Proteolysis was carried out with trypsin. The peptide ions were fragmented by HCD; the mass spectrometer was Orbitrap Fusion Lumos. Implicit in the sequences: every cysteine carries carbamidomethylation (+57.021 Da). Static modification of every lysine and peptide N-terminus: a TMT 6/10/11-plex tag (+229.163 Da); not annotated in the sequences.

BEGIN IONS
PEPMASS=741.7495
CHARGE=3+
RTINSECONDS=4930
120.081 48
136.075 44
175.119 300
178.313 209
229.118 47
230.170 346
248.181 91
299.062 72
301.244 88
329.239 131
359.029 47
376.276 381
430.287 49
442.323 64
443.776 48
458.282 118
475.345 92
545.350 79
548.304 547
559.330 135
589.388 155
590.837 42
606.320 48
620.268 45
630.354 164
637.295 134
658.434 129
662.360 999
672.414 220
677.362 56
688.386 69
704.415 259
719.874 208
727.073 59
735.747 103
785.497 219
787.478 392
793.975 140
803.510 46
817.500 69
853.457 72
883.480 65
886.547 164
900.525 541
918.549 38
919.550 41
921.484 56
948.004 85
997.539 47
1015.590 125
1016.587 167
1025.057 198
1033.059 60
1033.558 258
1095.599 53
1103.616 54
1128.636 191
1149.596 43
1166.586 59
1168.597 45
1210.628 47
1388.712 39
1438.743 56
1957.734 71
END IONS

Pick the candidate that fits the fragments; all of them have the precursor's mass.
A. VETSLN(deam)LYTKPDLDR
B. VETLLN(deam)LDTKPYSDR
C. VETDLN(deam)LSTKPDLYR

B, namely VETLLN(deam)LDTKPYSDR. Totals of matched b and y ions: 7 for A, 19 for B and 7 for C.

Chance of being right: 99%
Explained peaks:
  136.075 Y immonium
  175.119 y1
  229.118 internal LN(deam)
  230.170 tag ion
  301.244 a1
  329.239 b1
  430.287 a2
  458.282 b2
  548.304 y7²⁺
  559.330 b3
  620.268 y5-NH3
  637.295 y5
  662.360 y9²⁺
  672.414 b4
  719.874 y10²⁺
  735.747 prec-H2O³⁺
  785.497 b5
  793.975 b10²⁺
  883.480 y13²⁺
  900.525 b6
  948.004 y14²⁺
  1025.057 b14²⁺
  1095.599 y7
  1128.636 b8
  1210.628 y8
  1438.743 y10